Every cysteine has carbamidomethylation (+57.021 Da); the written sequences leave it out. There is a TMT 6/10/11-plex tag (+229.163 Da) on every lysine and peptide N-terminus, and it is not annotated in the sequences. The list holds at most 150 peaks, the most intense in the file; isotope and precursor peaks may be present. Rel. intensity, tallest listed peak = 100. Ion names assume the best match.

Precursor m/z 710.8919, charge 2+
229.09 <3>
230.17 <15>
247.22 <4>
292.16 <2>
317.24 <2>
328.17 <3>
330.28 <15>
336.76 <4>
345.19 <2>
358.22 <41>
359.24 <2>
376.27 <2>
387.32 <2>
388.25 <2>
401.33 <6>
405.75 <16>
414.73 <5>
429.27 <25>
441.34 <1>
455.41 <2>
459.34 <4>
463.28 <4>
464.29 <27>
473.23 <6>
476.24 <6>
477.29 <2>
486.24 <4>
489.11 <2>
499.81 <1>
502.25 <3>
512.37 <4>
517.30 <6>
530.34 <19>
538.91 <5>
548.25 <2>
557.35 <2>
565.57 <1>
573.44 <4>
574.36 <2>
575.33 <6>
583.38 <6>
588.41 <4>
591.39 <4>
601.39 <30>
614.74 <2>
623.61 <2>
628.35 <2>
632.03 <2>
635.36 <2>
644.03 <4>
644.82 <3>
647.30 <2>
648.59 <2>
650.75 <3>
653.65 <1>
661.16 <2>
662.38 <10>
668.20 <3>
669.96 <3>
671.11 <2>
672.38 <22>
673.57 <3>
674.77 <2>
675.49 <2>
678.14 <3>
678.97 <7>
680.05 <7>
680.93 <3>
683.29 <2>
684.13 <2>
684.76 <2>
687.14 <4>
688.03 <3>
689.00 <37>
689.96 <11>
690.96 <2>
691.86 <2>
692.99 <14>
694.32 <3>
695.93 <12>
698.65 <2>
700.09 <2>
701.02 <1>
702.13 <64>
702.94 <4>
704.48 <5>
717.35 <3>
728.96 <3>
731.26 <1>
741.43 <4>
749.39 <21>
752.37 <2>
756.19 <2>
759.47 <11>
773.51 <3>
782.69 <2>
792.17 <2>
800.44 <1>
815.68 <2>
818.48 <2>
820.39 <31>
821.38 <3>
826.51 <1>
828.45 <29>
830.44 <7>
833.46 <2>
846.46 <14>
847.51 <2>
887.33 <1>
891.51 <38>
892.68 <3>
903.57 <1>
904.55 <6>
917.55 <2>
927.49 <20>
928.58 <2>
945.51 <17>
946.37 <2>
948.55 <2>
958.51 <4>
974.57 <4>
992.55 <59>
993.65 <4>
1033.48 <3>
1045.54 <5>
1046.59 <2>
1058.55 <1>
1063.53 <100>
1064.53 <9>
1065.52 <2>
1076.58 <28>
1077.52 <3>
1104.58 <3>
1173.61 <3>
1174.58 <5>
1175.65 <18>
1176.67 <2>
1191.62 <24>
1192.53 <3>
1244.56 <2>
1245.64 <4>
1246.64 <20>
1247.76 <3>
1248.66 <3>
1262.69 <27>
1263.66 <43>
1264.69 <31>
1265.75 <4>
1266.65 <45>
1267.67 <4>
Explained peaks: 476.24 -> y4, 575.33 -> y5 +V, 662.38 -> y6 +S, 749.39 -> y7 +S, 820.39 -> y8 +A, 891.51 -> y9 +A, 992.55 -> y10 +T, 1063.53 -> y11 +A, 358.22 -> b1 +Q, 429.27 -> b2 +A, 530.34 -> b3 +T, 601.39 -> b4 +A, 672.38 -> b5 +A, 759.47 -> b6 +S, 846.46 -> b7 +S, 945.51 -> b8 +V, 1076.58 -> b9 +M, 1175.65 -> b10 +V, 1246.64 -> b11 +A, 229.09 -> y2-NH3, 328.17 -> y3-NH3, 557.35 -> y5-H2O, 974.57 -> y10-H2O, 1045.54 -> y11-H2O, 512.37 -> b3-H2O, 583.38 -> b4-H2O, 741.43 -> b6-H2O, 828.45 -> b7-H2O, 927.49 -> b8-H2O, 330.28 -> a1, 401.33 -> a2, 502.25 -> a3, 573.44 -> a4, 818.48 -> a7, 702.13 -> prec-H2O^2+, 359.24 -> b1 isotope, 477.29 -> y4 isotope, 673.57 -> b5 isotope, 821.38 -> y8 isotope, 847.51 -> b7 isotope, 892.68 -> y9 isotope, 946.37 -> b8 isotope, 993.65 -> y10 isotope, 1064.53 -> y11 isotope, 1077.52 -> b9 isotope, 1176.67 -> b10 isotope, 1247.76 -> b11 isotope
Best candidate: QATAASSVMVAR
Estimated confidence: confident
Other candidates: -
Mods: only the fixed ones
Precursor mass error: -1.0 ppm
Explained intensity: 56%
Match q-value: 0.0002
Source protein: tRNA-dihydrouridine(20) synthase [NAD(P)+]-like (DUS2, Q9NX74)
Protein positions: 232-243
Neutral mass: 1419.769 Da
Order taken from the database: none

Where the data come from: Sampled organism(s): Homo sapiens. Experimental condition: fraction: 17. The digest was prepared with trypsin. Fragmentation: CID; instrument: Orbitrap Fusion Lumos. MS2 resolution: low (0.5 m/z tolerance).